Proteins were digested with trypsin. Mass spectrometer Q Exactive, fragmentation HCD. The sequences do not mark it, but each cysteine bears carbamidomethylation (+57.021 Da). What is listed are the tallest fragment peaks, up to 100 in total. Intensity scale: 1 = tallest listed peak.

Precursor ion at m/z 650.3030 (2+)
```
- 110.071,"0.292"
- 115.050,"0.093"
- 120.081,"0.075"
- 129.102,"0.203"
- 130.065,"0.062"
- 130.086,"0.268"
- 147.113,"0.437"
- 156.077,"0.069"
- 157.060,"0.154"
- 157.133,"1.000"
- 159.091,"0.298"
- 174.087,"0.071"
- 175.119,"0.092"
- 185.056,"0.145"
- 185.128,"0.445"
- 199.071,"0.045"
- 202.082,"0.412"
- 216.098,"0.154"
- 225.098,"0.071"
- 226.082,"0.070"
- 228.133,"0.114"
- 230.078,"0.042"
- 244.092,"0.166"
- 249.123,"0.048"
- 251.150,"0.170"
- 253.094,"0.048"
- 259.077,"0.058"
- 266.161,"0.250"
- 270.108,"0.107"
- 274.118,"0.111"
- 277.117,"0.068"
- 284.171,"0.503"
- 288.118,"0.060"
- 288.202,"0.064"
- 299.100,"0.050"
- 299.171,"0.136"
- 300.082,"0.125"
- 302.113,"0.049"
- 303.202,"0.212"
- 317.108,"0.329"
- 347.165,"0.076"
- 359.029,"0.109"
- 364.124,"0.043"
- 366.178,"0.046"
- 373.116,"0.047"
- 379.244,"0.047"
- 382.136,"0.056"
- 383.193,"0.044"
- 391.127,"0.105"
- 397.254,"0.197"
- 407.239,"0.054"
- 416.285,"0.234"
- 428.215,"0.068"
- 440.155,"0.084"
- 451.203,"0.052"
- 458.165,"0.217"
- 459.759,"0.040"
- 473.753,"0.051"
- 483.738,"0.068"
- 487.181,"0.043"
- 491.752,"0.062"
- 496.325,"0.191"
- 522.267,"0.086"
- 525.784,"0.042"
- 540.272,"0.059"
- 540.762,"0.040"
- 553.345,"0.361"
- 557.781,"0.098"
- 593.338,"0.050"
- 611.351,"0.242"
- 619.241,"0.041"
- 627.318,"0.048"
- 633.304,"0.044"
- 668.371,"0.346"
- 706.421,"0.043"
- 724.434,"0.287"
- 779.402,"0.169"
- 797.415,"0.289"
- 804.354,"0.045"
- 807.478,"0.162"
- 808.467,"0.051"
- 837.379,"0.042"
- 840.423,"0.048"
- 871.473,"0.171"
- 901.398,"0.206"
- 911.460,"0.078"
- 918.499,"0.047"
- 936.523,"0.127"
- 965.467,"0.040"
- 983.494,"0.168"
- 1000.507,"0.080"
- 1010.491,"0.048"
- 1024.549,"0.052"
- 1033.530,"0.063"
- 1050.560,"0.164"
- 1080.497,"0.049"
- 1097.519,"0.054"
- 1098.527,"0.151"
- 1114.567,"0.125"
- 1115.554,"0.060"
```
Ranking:
1. SNDWEDHLGVK (0.99)
Mods: none | Chemical formula: C56H82N16O20 | Precursor mass error: +1.8 ppm | Intensity explained: 36% | Bond coverage: 8 of 10 | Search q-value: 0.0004 | Termini: one end was not made by the enzyme | Residues the ladder does not order: S1-N2, G9-V10
Peak identities:
* 110.071 = Imm-H
* 129.102 = y1-H2O
* 130.086 = y1-NH3
* 147.113 = y1
* 159.091 = Imm-W
* 174.087 = a2
* 185.056 = b2-NH3
* 202.082 = b2
* 299.100 = b3-H2O
* 300.082 = b3-NH3
* 303.202 = y3
* 317.108 = b3
* 364.124 = int. EDH-H2O
* 366.178 = int. DHL
* 382.136 = int. EDH
* 407.239 = int. HLGV
* 416.285 = y4
* 483.738 = y8-NH3^2+
* 540.762 = y9-H2O^2+
* 553.345 = y5
* 668.371 = y6
* 779.402 = y7-H2O
* 797.415 = y7
* 983.494 = y8
* 1098.527 = y9